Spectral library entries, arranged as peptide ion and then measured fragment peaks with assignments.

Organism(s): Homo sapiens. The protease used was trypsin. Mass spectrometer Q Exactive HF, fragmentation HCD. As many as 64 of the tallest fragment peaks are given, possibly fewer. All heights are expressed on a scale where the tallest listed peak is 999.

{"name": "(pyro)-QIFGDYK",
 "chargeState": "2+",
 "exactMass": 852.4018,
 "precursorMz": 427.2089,
 "peak_list": {"120.081": [999, "immonium F"], "197.128": [275, "a(2)"], "310.176": [249, "y(2)"], "482.224": [249, "y(4)"], "129.102": [117, "y(1)-H2O"], "629.293": [107, "y(5)"], "147.113": [105, "y(1)"], "510.250": 98, "136.076": [88, "immonium Y"], "320.124": [88, "int FGD"], "175.087": 82, "609.316": 78, "129.066": 67, "169.133": 62, "639.360": 52, "130.086": [51, "y(1)-NH3"], "204.134": 51, "390.214": 48, "159.092": 42, "103.055": 38, "519.257": 37, "501.248": 37, "353.688": 36, "706.360": 36, "315.150": [33, "y(5)++"], "492.294": 33, "306.160": 33, "705.332": 30, "425.203": [29, "y(3)"], "175.118": 28, "217.133": 24, "216.326": 24, "110.071": 24, "292.164": [24, "y(2)-H2O"], "130.065": 22, "205.098": [22, "int FG"], "245.128": 21, "145.098": 20, "189.086": 20, "455.191": 19, "225.122": [19, "b(2)"], "132.081": 18, "217.082": 17, "171.077": 16, "187.087": 16, "316.130": 15, "216.300": 14, "101.071": [13, "immonium Q"], "363.182": [13, "y(6)-NH3++"], "169.098": 12, "707.373": 12, "754.396": 11, "303.261": 10, "356.194": 10, "356.146": 10, "177.102": [10, "int FG-CO"]}}
P(correct): 99%